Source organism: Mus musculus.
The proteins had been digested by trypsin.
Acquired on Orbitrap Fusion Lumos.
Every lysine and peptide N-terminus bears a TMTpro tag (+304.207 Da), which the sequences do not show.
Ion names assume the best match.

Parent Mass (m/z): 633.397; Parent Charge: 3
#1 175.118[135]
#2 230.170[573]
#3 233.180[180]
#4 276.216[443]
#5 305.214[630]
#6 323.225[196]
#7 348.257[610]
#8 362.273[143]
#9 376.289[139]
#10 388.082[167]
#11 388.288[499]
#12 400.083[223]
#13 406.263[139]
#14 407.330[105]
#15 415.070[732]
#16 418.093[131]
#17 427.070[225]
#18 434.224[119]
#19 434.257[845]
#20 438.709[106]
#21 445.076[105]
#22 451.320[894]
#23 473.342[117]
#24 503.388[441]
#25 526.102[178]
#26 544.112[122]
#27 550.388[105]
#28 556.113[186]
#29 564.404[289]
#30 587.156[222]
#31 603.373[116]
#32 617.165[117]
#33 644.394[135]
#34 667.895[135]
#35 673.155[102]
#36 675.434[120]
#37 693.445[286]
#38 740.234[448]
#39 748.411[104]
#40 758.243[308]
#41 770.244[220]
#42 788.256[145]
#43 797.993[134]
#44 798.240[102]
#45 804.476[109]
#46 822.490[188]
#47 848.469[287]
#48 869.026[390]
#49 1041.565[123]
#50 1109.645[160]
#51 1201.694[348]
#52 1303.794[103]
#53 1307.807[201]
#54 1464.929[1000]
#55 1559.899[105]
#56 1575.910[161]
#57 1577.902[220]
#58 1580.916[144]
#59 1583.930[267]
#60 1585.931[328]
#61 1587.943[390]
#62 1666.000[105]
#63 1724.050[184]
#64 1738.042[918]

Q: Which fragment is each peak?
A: 451.320 (y1 +K), 564.404 (y2 +L), 693.445 (y3 +E), 822.490 (y4 +E), 1464.929 (y7 +PIK), 434.257 (b1 +E), 644.394 (b3 +PI), 603.373 (b5^2 +KE), 667.895 (b6^2 +E), 675.434 (y3-H2O), 804.476 (y4-H2O), 406.263 (a1), 305.214 (cleaved tag)

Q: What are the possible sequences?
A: EPIKEELK
Chance of being right: 99%
Could also be: none